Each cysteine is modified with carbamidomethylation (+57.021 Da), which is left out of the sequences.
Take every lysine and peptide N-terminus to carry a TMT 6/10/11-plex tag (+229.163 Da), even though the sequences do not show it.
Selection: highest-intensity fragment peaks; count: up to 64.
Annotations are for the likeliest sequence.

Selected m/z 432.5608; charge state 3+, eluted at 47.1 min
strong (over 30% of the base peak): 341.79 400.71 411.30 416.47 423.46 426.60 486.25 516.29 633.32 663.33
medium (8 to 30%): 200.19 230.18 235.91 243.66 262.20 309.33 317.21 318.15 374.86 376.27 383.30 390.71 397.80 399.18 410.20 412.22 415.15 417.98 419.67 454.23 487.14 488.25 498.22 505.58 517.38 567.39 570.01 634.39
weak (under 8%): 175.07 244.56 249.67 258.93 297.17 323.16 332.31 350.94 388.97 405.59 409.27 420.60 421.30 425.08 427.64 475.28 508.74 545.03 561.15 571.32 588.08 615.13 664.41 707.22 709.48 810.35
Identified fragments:
* 175.07 = y1
* 262.20 = y2
* 399.18 = y3
* 200.19 = y3^2
* 486.25 = y4
* 243.66 = y4^2
* 633.32 = y5
* 317.21 = y5^2
* 390.71 = y6^2
* 505.58 = y8^2
* 415.15 = b2
* 516.29 = b3
* 663.33 = b4
* 332.31 = b4^2
* 810.35 = b5
* 498.22 = b3-H2O
* 323.16 = b4-H2O^2
* 488.25 = a3
* 426.60 = parent-H2O^3
* 487.14 = y4 13C
* 517.38 = b3 13C
* 634.39 = y5 13C
* 664.41 = b4 13C
Leading candidate: GQTFFSHSR - high, 99%
Theoretical neutral mass: 1294.6621 Da
Precursor mass error: -1.2 ppm
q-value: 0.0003
Source protein: Nudix hydrolase domain-containing protein (PAPYR_6204, A0ABQ8UFN4)
Organism: Paratrimastix pyriformis
Observed mass: 1294.661 Da

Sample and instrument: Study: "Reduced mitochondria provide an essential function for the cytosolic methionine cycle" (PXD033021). Origin (species): Paratrimastix pyriformis. The sample was digested using trypsin. These are CID spectra acquired on Orbitrap Fusion. The fragment scans are low resolution (about ±0.5 m/z).